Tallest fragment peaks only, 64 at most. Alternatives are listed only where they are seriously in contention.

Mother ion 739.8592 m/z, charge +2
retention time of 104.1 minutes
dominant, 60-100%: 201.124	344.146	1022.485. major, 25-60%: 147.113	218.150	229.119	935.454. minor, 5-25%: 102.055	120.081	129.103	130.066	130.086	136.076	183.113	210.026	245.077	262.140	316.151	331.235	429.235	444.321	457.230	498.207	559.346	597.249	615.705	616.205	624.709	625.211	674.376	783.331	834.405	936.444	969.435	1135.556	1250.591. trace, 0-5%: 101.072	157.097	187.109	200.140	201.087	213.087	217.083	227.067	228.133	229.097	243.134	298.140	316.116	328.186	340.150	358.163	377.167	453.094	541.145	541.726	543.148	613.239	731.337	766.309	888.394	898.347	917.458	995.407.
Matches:
* LDDLSTC[+57.0215]N[+0.9840]DLIAK (prob. 99%)
Modifications: carbamidomethylation on C7 and deamidation on N8
Elemental formula: C61H103N15O25S
Error: +4.6 ppm
Matched intensity: 67%
Bond coverage: 11 of 12
Protein match: Oxysterol-binding protein 2 (OSBP2, Q969R2)
Organism: Homo sapiens
Precursor neutral mass: 1477.704 Da
Order not shown by the fragments: L1-D2
Interpreted peaks: b3 = 344.146 | a2 = 201.124 | y9 = 1022.485 | b2 = 229.119 | y8 = 935.454 | y1 = 147.113 | y2 = 218.150 | y11 = 1250.591 | y5 = 559.346 | y7 = 834.405 | y6 = 674.376 | y1-H2O = 129.103 | y4 = 444.321 | y1-NH3 = 130.086 | b4 = 457.230 | y3 = 331.235 | a4 = 429.235 | a3 = 316.151 | y2-H2O = 200.140

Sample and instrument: Sampled organism(s): Homo sapiens. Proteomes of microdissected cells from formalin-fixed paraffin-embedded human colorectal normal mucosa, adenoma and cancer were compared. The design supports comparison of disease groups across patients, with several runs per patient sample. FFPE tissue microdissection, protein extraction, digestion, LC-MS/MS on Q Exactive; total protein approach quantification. Sample conditions: material: colorectal tissue, microdissected cells (FFPE); clinical group: adenoma. The proteins had been digested by trypsin. Fragmentation was done with HCD.